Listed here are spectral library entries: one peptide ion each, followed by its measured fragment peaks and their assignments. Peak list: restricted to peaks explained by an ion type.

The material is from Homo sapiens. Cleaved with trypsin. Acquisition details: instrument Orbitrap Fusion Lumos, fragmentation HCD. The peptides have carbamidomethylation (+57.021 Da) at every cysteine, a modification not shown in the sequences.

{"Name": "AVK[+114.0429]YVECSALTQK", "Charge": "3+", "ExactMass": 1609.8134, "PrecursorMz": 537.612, "peak_mz": [647.373,143.117,376.219,807.403,560.341,936.443,489.304,505.277,1035.513,136.075,406.208,634.321,675.384,171.113,413.251,720.865,147.112,576.317,404.205,258.145,804.426,275.173,918.439,711.859,230.113], "ab": [1.000,0.880,0.672,0.666,0.605,0.543,0.497,0.459,0.315,0.303,0.302,0.302,0.286,0.279,0.254,0.242,0.228,0.214,0.184,0.182,0.180,0.177,0.139,0.118,0.109], "label": ["y6","a2","y3","y7","y5","y8","y4","internal VK[+114.0429]Y","y9","imm Y","internal K[+114.0429]Y","internal K[+114.0429]YVE","b5","b2","b3","y11^2+","y1","b4","y7^2+","y2-NH3","b6","y2","y8-H2O","y11-H2O^2+","internal TQ"]}
P(correct): 0.99